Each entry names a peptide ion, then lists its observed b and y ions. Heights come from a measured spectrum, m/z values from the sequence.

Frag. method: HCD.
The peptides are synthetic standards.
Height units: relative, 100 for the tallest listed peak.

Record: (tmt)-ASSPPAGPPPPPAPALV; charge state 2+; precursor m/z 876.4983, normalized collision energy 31
231.170 24 y2
301.207 5 b1
302.207 4 y3
388.239 6 b2
399.260 64 y4
470.297 1 y5
475.271 24 b3
567.350 6 y6
572.324 5 b4
664.403 28 y7
740.414 26 b6
761.456 25 y8
797.435 100 b7
858.508 20 y9
894.488 40 b8
955.561 8 y10
991.541 21 b9
1088.594 8 b10
1185.646 2 b11
1277.725 2 y14
1353.736 32 b13

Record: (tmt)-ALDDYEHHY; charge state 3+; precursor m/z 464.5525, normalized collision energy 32
182.081 10 y1
228.603 2 y3(2+)
301.207 26 b1
319.140 40 y2
374.656 7 y5(2+)
414.291 32 b2
432.170 4 y6(2+)
456.199 16 y3
529.318 52 b3
537.259 4 b7(2+)
585.242 17 y4
605.788 1 b8(2+)
644.345 100 b4
748.305 8 y5
807.409 9 b5
863.332 3 y6
936.451 11 b6
978.359 2 y7
1073.510 5 b7

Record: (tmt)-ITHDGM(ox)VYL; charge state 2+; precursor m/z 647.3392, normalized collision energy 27
295.165 8 y2
377.208 7 b5(2+)
394.234 1 y3
450.726 69 b6(2+)
500.260 100 b7(2+)
581.361 4 b3
581.792 43 b8(2+)
696.388 3 b4
753.409 2 b5
900.445 3 b6
999.513 4 b7

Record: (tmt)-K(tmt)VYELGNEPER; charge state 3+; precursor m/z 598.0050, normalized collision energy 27
175.119 56 y1
294.218 16 b1(2+)
304.162 3 y2
343.752 26 b2(2+)
401.214 78 y3
425.284 26 b3(2+)
489.805 52 b4(2+)
530.257 3 y4
546.347 33 b5(2+)
574.858 16 b6(2+)
587.428 4 b1
631.879 32 b7(2+)
644.300 4 y5
696.400 100 b8(2+)
701.321 21 y6
744.927 3 b9(2+)
809.448 25 b10(2+)
814.405 19 y7
943.448 6 y8
1106.511 9 y9
1205.580 3 y10

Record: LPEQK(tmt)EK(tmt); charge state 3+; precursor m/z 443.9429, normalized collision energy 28
211.144 12 b2
340.187 6 b3
376.276 19 y1
413.255 6 b5(2+)
431.792 37 y3(2+)
495.821 47 y4(2+)
505.318 16 y2
560.342 100 y5(2+)
608.869 56 y6(2+)

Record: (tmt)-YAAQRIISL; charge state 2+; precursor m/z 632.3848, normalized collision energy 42
132.102 14 y1
219.134 32 y2
365.235 32 y6(2+)
393.234 53 b1
410.237 97 b5(2+)
436.272 14 y8(2+)
464.271 71 b2
466.779 21 b6(2+)
523.321 25 b7(2+)
535.308 100 b3
566.837 20 b8(2+)
601.403 10 y5
663.366 43 b4
729.462 5 y6
800.499 14 y7
819.467 2 b5
871.536 37 y8
932.552 3 b6

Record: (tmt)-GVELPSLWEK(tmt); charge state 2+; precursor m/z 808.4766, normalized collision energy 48
287.192 67 b1
376.276 24 y1
386.260 52 b2
505.318 12 y2
515.303 100 b3
628.387 22 b4
691.398 7 y3
725.440 4 b5
804.482 2 y4
812.472 6 b6
891.514 1 y5
988.567 3 y6

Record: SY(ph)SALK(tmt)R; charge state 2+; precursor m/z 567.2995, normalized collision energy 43
175.119 100 y1
331.069 34 b2
358.753 8 y4(2+)
402.269 7 y5(2+)
418.101 20 b3
489.138 16 b4
602.222 5 b5

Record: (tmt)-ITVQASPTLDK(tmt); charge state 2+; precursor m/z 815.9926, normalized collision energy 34
343.254 57 b1
376.276 100 y1
444.302 46 b2
491.303 18 y2
543.370 35 b3
604.387 9 y3
671.429 43 b4
705.434 4 y4
742.466 32 b5
802.487 60 y5
829.498 40 b6
889.519 32 y6
960.556 23 y7
1027.599 3 b8
1088.615 14 y8
1140.683 4 b9
1187.683 10 y9
1255.710 16 b10
1288.731 22 y10

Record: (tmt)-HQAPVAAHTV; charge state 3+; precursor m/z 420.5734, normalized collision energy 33
110.071 24 Imm-H
118.086 1 y1
184.118 5 b1(2+)
219.134 7 y2
248.147 100 b2(2+)
283.666 27 b3(2+)
332.192 5 b4(2+)
347.698 14 y7(2+)
356.193 14 y3
367.229 75 b1
381.727 6 b5(2+)
417.245 7 b6(2+)
427.230 4 y4
495.288 38 b2
498.267 13 y5
566.325 31 b3
597.336 6 y6
694.388 17 y7
833.483 2 b6
904.520 2 b7

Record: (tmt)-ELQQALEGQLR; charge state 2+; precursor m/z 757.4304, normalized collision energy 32
175.119 64 y1
288.203 10 y2
358.208 4 y6(2+)
359.213 100 b1
416.262 4 y3
472.297 53 b2
473.283 97 y4
521.786 2 y9(2+)
600.355 56 b3
602.326 18 y5
715.410 21 y6
728.414 57 b4
786.447 37 y7
799.451 79 b5
912.535 49 b6
914.505 41 y8
1041.578 57 b7
1042.564 61 y9
1098.599 17 b8
1155.648 67 y10
1226.658 27 b9
1339.742 20 b10

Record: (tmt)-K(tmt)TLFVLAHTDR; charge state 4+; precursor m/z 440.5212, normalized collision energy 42
175.119 43 y1
264.630 11 y4(2+)
290.146 6 y2
294.218 5 b1(2+)
300.148 1 y5(2+)
344.742 42 b2(2+)
391.194 30 y3
401.284 100 b3(2+)
474.818 92 b4(2+)
524.352 22 b5(2+)
528.253 15 y4
580.894 4 b6(2+)
587.428 2 b1
599.290 14 y5
688.476 2 b2
712.374 6 y6
801.560 4 b3
811.442 2 y7
948.628 4 b4
1047.697 1 b5